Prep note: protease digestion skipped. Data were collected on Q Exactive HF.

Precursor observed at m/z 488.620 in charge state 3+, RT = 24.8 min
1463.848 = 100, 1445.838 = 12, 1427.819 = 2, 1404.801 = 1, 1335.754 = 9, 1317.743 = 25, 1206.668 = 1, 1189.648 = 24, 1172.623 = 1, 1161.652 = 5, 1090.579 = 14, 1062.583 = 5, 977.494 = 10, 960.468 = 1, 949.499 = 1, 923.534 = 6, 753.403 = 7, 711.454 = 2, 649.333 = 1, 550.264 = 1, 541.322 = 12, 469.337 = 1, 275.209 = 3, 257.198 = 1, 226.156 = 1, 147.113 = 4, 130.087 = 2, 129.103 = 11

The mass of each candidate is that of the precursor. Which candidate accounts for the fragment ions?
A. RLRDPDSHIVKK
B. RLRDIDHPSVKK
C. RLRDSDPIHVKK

Choice A, RLRDPDSHIVKK.

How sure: 0.99
Identified fragments: 129.103 y1-H2O, 130.087 y1-NH3, 147.113 y1, 257.198 y2-H2O, 275.209 y2, 541.322 b4, 550.264 internal PDSHI, 649.333 internal PDSHIV, 711.454 y6, 753.403 b6, 923.534 y8, 949.499 a8, 960.468 b8-NH3, 977.494 b8, 1062.583 a9, 1090.579 b9, 1161.652 a10, 1172.623 b10-NH3, 1189.648 b10, 1317.743 b11, 1463.848 p